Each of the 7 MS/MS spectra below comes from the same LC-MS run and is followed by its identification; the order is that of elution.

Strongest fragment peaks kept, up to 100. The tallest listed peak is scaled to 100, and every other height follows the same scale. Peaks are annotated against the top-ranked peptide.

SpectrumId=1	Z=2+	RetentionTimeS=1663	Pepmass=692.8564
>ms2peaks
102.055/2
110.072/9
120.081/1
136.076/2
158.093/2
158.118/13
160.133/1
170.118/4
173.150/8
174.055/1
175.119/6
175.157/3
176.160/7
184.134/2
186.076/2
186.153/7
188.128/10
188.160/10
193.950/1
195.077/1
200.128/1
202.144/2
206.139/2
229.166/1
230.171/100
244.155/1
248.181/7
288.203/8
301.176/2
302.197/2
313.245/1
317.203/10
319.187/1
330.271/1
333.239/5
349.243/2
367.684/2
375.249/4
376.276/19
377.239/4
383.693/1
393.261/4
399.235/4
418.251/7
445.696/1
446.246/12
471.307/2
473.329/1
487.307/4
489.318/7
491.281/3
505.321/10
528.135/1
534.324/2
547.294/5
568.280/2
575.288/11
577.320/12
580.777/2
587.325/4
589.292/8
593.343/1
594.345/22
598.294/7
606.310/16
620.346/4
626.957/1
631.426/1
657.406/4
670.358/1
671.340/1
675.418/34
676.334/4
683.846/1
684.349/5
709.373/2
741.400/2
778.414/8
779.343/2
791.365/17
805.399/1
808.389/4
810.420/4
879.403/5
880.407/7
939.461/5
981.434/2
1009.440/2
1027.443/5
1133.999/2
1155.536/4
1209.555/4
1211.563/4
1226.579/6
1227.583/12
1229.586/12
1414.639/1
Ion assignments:
| m/z | ion |
|---|---|
| 376.276 | y1 |
| 594.345 | y2 |
| 709.373 | y3 |
| 810.420 | y4 |
| 939.461 | y5 |
| 317.203 | b1 |
| 446.246 | b2 |
| 575.288 | b3 |
| 676.334 | b4 |
| 791.365 | b5 |
| 1009.440 | b6 |
| 577.320 | y2-NH3 |
| 418.251 | a2 |
| 547.294 | a3 |
| 981.434 | a6 |
| 683.846 | precursor-H2O(2+) |
| 102.055 | E immonium |
| 230.171 | cleaved tag |
Candidate peptides:
1. (tmt)-SEETDW(diox)K(tmt) | high
Modified residues: a TMT 6/10/11-plex tag on the N-terminus, dioxidation on W6 and a TMT 6/10/11-plex tag on K7
Residues the ladder does not order: none

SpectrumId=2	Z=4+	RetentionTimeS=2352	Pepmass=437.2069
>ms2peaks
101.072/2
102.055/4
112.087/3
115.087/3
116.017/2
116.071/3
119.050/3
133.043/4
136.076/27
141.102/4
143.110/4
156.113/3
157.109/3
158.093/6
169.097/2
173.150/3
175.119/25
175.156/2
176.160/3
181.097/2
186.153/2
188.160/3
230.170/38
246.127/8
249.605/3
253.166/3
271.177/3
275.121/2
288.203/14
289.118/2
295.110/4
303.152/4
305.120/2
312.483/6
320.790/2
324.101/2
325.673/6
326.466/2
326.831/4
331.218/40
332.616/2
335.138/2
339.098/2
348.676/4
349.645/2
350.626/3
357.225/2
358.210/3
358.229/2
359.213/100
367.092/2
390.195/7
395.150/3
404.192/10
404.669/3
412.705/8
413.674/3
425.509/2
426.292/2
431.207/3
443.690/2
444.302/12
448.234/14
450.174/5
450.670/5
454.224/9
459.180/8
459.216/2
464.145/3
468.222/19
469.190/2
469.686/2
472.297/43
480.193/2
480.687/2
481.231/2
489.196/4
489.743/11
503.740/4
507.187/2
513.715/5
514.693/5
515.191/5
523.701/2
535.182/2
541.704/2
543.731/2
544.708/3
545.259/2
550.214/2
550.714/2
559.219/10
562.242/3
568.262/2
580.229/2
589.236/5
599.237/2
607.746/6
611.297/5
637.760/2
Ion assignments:
| m/z | ion |
|---|---|
| 175.119 | y1 |
| 288.203 | y2 |
| 448.234 | y3 |
| 611.297 | y4 |
| 589.236 | y9(2+) |
| 637.760 | y10(2+) |
| 359.213 | b1 |
| 472.297 | b2 |
| 157.109 | y1-H2O |
| 158.093 | y1-NH3 |
| 271.177 | y2-NH3 |
| 431.207 | y3-NH3 |
| 544.708 | y8-H2O(2+) |
| 580.229 | y9-H2O(2+) |
| 331.218 | a1 |
| 444.302 | a2 |
| 141.102 | internal PA-CO |
| 169.097 | internal PA |
| 324.101 | internal YC(cam) |
| 367.092 | internal AE(ca)Q |
| 464.145 | internal PAE(ca)Q |
| 535.182 | internal PAE(ca)QA |
| 101.072 | Q immonium |
| 102.055 | E immonium |
| 112.087 | R-NH3 immonium |
| 133.043 | C(cam) immonium |
| 136.076 | Y immonium |
| 230.170 | cleaved tag |
Candidate peptides:
1. (tmt)-ELPAEQAEYC(cam)IR with a calcium ion in place of two protons (+37.947 Da); the site is not settled | high

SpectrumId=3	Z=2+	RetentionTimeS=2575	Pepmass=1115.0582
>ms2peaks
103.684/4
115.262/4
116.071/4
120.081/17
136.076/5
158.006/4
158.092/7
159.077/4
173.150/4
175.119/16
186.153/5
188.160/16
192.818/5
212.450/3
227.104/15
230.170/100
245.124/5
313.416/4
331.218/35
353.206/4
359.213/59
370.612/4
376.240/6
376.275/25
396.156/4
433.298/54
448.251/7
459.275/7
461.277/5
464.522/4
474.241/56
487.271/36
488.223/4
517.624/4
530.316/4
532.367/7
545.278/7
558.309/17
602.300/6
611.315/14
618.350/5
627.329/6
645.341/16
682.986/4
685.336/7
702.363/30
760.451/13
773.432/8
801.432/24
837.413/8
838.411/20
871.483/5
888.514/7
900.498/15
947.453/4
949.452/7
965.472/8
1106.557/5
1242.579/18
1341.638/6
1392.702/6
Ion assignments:
| m/z | ion |
|---|---|
| 175.119 | y1 |
| 448.251 | y4 |
| 611.315 | y5 |
| 837.413 | y7 |
| 965.472 | y8 |
| 359.213 | b1 |
| 487.271 | b2 |
| 558.309 | b3 |
| 645.341 | b4 |
| 702.363 | b5 |
| 801.432 | b6 |
| 900.498 | b7 |
| 158.092 | y1-NH3 |
| 245.124 | y2-NH3 |
| 947.453 | y8-H2O |
| 627.329 | b4-H2O |
| 685.336 | b5-NH3 |
| 331.218 | a1 |
| 459.275 | a2 |
| 530.316 | a3 |
| 773.432 | a6 |
| 159.077 | internal AS |
| 227.104 | internal PE |
| 120.081 | F immonium |
| 136.076 | Y immonium |
| 230.170 | cleaved tag |
| 838.411 | y7 iso1 |
Candidate peptides:
1. (tmt)-EQASGVVSFEQPEYSVSR selected as M+1 | very high
Modified residues: a TMT 6/10/11-plex tag on the N-terminus
Residues the ladder does not order: S8-E10, P12-E13, S15-S17

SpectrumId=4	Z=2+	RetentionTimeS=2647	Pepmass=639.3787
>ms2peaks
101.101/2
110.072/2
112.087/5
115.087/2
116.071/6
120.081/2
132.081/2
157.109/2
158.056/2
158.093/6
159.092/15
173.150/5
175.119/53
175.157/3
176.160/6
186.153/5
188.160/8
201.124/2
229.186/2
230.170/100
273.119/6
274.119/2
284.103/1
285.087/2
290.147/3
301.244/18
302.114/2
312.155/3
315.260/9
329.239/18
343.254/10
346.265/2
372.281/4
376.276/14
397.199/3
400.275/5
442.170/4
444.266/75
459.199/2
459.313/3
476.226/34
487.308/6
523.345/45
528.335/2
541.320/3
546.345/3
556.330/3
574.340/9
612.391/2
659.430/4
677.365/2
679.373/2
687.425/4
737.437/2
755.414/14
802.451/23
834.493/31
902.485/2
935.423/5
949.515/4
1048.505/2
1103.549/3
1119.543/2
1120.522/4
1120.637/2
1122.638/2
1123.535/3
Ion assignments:
| m/z | ion |
|---|---|
| 376.276 | y1 |
| 523.345 | y2 |
| 737.437 | y4 |
| 834.493 | y5 |
| 949.515 | y6 |
| 329.239 | b1 |
| 444.266 | b2 |
| 541.320 | b3 |
| 755.414 | b5 |
| 902.485 | b6 |
| 301.244 | a1 |
| 312.155 | internal PAE(me) |
| 120.081 | F immonium |
| 230.170 | cleaved tag |
Candidate peptides:
1. (tmt)-VDPAE(me)FK(tmt) | high
Modified residues: a TMT 6/10/11-plex tag on the N-terminus, methylation on E5 and a TMT 6/10/11-plex tag on K7
Residues the ladder does not order: A4-E5

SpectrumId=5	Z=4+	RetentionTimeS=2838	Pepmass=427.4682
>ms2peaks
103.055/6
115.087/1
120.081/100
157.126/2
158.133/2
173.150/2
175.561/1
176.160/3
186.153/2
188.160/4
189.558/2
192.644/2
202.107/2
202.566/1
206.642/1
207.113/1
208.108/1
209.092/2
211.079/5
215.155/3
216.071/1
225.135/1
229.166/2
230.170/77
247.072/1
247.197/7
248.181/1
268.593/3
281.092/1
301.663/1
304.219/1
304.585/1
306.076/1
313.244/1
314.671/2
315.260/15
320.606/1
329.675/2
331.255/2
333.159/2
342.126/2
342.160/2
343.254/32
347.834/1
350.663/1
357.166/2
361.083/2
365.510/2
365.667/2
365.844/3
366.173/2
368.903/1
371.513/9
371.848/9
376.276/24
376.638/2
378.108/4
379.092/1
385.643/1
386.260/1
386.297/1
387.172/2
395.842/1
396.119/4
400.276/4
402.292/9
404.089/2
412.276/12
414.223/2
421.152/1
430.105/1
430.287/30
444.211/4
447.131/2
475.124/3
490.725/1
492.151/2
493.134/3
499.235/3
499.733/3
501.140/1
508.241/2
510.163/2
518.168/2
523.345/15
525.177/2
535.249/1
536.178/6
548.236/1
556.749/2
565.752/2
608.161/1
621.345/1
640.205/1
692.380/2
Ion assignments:
| m/z | ion |
|---|---|
| 376.276 | y1 |
| 523.345 | y2 |
| 444.211 | y5(2+) |
| 508.241 | y6(2+) |
| 565.752 | y7(2+) |
| 343.254 | b1 |
| 430.287 | b2 |
| 692.380 | b4 |
| 387.172 | y4-NH3(2+) |
| 499.235 | y6-H2O(2+) |
| 556.749 | y7-H2O(2+) |
| 412.276 | b2-H2O |
| 315.260 | a1 |
| 402.292 | a2 |
| 493.134 | internal QPND(ca) |
| 120.081 | F immonium |
| 230.170 | cleaved tag |
Candidate peptides:
1. (tmt)-LSFDQPNDFK(tmt) with a calcium ion in place of two protons (+37.947 Da) (unlocalised) | high

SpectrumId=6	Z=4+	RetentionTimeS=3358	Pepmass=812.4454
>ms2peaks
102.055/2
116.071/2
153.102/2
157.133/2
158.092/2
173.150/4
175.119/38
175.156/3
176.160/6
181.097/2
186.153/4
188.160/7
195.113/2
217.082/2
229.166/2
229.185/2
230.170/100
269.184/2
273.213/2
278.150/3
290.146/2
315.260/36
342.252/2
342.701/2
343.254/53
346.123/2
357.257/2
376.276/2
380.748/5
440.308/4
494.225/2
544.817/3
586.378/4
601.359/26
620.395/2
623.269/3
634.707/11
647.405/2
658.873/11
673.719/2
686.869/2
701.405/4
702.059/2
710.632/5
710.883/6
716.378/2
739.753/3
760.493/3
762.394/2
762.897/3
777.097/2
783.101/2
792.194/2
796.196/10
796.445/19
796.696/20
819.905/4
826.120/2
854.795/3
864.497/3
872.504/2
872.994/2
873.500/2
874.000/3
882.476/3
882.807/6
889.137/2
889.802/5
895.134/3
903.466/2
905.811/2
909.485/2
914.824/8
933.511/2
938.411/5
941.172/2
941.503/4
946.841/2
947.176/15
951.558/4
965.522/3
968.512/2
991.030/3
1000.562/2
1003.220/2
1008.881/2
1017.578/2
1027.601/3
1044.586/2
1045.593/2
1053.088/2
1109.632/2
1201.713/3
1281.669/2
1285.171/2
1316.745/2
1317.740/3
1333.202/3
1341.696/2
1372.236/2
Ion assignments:
| m/z | ion |
|---|---|
| 175.119 | y1 |
| 290.146 | y2 |
| 647.405 | y3 |
| 760.493 | y4 |
| 380.748 | y4(2+) |
| 544.817 | y7(2+) |
| 1201.713 | y8 |
| 601.359 | y8(2+) |
| 1316.745 | y9 |
| 658.873 | y9(2+) |
| 951.558 | y12(2+) |
| 634.707 | y12(3+) |
| 702.059 | y14(3+) |
| 739.753 | y15(3+) |
| 854.795 | y18(3+) |
| 968.512 | y21(3+) |
| 343.254 | b1 |
| 440.308 | b2 |
| 965.522 | b13(2+) |
| 158.092 | y1-NH3 |
| 872.504 | y5-NH3 |
| 1000.562 | y6-NH3 |
| 620.395 | b4-CH4SO |
| 315.260 | a1 |
| 796.196 | precursor-CH4SO(4+) |
| 346.123 | internal SEE |
| 586.378 | internal DK(tmt)I |
| 701.405 | internal DK(tmt)ID |
| 102.055 | E immonium |
| 230.170 | cleaved tag |
| 796.445 | precursor-CH4SO(4+) iso1 |
| 796.696 | precursor-CH4SO(4+) iso2 |
| 873.500 | y5-NH3 iso1 |
| 1317.740 | y9 iso1 |
Candidate peptides:
1. (tmt)-LPPM(ox)SEELSDK(tmt)IDDLAQEIK(tmt)DR selected as M+1 | high
Modified residues: a TMT 6/10/11-plex tag on the N-terminus, oxidation on M4, a TMT 6/10/11-plex tag on K11 and a TMT 6/10/11-plex tag on K20
Residues the ladder does not order: P3-M4, S5-E7, S9-D10, K11-D13, A16-E18

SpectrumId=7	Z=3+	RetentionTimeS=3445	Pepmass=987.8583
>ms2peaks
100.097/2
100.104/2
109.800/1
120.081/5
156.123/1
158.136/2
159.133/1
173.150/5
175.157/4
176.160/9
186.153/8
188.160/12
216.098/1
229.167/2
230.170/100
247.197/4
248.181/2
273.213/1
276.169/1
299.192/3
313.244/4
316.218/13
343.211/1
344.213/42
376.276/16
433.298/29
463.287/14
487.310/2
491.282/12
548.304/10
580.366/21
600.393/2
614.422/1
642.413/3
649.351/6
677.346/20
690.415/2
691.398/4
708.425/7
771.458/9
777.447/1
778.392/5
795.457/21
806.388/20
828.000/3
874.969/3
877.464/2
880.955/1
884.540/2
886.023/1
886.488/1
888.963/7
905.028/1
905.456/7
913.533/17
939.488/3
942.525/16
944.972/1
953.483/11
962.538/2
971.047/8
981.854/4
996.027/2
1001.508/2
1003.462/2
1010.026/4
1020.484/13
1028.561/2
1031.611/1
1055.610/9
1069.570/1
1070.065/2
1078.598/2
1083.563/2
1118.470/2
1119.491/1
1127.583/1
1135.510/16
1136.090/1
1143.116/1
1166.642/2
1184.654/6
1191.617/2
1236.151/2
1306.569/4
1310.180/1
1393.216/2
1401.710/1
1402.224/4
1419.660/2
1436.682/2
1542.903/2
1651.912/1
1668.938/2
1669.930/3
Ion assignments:
| m/z | ion |
|---|---|
| 376.276 | y1 |
| 433.298 | y2 |
| 580.366 | y3 |
| 708.425 | y4 |
| 795.457 | y5 |
| 942.525 | y6 |
| 1055.610 | y7 |
| 1184.654 | y8 |
| 771.458 | y9(2+) |
| 828.000 | y10(2+) |
| 913.533 | y12(2+) |
| 971.047 | y13(2+) |
| 1028.561 | y14(2+) |
| 344.213 | b1 |
| 491.282 | b2 |
| 548.304 | b3 |
| 677.346 | b4 |
| 806.388 | b5 |
| 905.456 | b6 |
| 1020.484 | b7 |
| 1135.510 | b8 |
| 1306.569 | b10 |
| 1419.660 | b11 |
| 888.963 | b12(2+) |
| 953.483 | b13(2+) |
| 1010.026 | b14(2+) |
| 1083.563 | b15(2+) |
| 690.415 | y4-H2O |
| 691.398 | y4-NH3 |
| 777.447 | y5-H2O |
| 1166.642 | y8-H2O |
| 905.028 | y12-NH3(2+) |
| 962.538 | y13-NH3(2+) |
| 1003.462 | b7-NH3 |
| 944.972 | b13-NH3(2+) |
| 1001.508 | b14-NH3(2+) |
| 316.218 | a1 |
| 463.287 | a2 |
| 649.351 | a4 |
| 778.392 | a5 |
| 877.464 | a6 |
| 981.854 | precursor-NH3(3+) |
| 216.098 | internal SQ |
| 487.310 | internal K(tmt)E |
| 600.393 | internal LK(tmt)E |
| 642.413 | internal GNLK(tmt) |
| 120.081 | F immonium |
| 230.170 | cleaved tag |
Candidate peptides:
1. (tmt)-NFGEEVDDGNLK(tmt)ELFSQFGK(tmt) selected as M+1 | very high
Modified residues: a TMT 6/10/11-plex tag on the N-terminus, a TMT 6/10/11-plex tag on K12 and a TMT 6/10/11-plex tag on K20
Residues the ladder does not order: G9-N10

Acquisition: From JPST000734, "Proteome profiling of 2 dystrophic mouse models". Sample origin: Mus musculus. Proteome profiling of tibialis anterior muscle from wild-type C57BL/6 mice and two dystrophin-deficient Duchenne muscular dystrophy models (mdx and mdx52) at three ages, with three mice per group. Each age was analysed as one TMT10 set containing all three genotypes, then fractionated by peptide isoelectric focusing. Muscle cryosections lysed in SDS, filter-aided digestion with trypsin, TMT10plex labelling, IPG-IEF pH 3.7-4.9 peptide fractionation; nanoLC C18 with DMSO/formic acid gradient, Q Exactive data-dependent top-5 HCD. Recorded for this sample: strain: C57BL/6 background; material: tibialis anterior muscle; health: mixed: healthy and Duchenne muscular dystrophy models; time: 80 weeks of age; multiplexed genotypes: wild type, mdx, mdx52 (3 mice each); fraction: IEF fraction 30. The digestion used trypsin. Instrument: Q Exactive; fragmentation: HCD.